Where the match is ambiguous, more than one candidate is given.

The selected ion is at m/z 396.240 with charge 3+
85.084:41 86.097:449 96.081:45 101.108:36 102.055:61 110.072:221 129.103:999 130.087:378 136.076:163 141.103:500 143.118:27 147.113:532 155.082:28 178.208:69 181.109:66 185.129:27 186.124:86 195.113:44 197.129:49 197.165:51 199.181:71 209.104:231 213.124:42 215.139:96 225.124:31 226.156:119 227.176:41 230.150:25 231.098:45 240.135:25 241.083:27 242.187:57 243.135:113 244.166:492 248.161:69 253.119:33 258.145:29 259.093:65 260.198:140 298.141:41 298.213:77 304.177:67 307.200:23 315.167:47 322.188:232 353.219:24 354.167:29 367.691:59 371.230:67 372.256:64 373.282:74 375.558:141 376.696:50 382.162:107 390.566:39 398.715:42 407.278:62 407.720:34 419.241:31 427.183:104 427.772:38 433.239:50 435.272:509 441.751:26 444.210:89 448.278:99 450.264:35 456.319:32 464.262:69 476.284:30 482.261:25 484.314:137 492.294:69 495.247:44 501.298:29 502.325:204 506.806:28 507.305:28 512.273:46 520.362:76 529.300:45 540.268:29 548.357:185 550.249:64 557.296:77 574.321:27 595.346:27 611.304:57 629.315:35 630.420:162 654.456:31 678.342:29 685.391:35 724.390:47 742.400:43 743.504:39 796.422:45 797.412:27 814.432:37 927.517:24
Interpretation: (ac)-KSEVAKEILK
Probability correct: 99%
Modified residues: acetylation on the N-terminus; Molecular formula: C53H95N13O17; Neutral mass: 1185.698 Da
Peak assignments: y1-18 129.103, y1 147.113, imm(L/I) 86.097, y1-17 130.087, y4 502.325, y5 630.420, y2 260.198, y4-18 484.314, b5 557.296, y3 373.282, b8(2+) 464.262, internal KEI 371.230, imm(E) 102.055, y2-18 242.187, a5 529.300, b7-18 796.422, b7-18(2+) 398.715, precursor-17(3+) 390.566, b7 814.432, imm(K) 101.108, b6 685.391, b7(2+) 407.720, b2 258.145, b5-17 540.268, b7-17 797.412, a1 143.118, b2-18 240.135, a2 230.150, internal KEI-18 353.219, b8 927.517, y5-17(2+) 307.200

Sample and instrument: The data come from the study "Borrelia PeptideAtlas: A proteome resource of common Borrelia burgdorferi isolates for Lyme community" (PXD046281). In terms of species, the sample is from Borreliella burgdorferi. Sample conditions: run type: fraction series; strain: B31-5A4; extract: total proteome, high pH reversed-phase fractionation; fraction: fraction 11.